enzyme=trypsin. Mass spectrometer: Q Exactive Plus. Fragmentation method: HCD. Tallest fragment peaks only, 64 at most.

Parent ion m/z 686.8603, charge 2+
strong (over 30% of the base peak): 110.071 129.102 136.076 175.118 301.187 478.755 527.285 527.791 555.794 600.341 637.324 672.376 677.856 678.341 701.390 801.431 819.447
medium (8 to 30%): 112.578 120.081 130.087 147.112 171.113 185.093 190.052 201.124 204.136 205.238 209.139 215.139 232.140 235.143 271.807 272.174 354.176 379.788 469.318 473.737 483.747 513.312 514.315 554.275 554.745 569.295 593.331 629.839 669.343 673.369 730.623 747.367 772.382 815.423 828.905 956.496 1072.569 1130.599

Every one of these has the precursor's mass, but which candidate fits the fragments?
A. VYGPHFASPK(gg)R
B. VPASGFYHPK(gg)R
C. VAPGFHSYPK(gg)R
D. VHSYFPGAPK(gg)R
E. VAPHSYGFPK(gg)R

A - VYGPHFASPK(gg)R.

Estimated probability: 99%
Identified fragments: 555.794: y9(2+); 637.324: y10(2+); 819.447: y6; 527.791: y8(2+) iso1; 527.285: y8(2+); 678.341: parent-17(2+); 175.118: y1; 672.376: y5; 478.755: y7(2+); 110.071: immonium H; 136.076: immonium Y; 677.856: parent-18(2+); 801.431: y6-18; 235.143: a2; 956.496: y7; 554.275: b5; 185.093: internal-SP; 514.315: y3; 772.382: b7; 120.081: immonium F